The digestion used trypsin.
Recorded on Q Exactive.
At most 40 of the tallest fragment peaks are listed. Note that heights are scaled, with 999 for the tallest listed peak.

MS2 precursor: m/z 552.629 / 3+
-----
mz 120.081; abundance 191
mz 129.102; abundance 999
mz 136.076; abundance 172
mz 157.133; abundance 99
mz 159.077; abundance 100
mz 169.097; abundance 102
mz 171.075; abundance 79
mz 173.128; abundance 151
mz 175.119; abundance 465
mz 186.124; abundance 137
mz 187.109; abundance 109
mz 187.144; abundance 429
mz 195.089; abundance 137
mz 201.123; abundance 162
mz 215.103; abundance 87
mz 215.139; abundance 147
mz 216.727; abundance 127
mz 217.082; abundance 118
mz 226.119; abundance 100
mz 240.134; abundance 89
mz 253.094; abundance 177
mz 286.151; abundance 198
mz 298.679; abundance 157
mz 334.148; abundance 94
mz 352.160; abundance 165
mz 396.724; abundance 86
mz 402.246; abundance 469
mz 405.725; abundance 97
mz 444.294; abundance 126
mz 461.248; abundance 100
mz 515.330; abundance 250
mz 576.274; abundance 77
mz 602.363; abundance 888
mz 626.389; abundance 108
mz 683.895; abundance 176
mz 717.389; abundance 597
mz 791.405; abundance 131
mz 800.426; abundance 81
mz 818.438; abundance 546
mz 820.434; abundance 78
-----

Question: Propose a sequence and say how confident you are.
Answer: VDHGKSTLTDSLVQR [99%]

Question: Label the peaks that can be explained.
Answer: 173.128 is internal SL-CO, 175.119 is y1, 186.124 is internal GK, 187.109 is a2, 187.144 is internal TL-CO, 195.089 is internal HG, 201.123 is internal SL, 215.103 is b2, 215.139 is internal TL, 217.082 is internal TD, 253.094 is internal DH, 286.151 is y2-NH3, 334.148 is b3-H2O, 352.160 is b3, 402.246 is y3, 461.248 is b9-H2O 2+, 515.330 is y4, 602.363 is y5, 717.389 is y6, 800.426 is y7-H2O, 818.438 is y7, 820.434 is b8-H2O

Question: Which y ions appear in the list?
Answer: y1, y3, y4, y5, y6 and y7.

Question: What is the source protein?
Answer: Elongation factor 2 (AA0117_g10212, A0A177DKK1, Alternaria alternata), residues 28 to 42 (not unique: other genes encoding it, 1).

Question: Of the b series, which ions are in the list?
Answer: b2 and b3.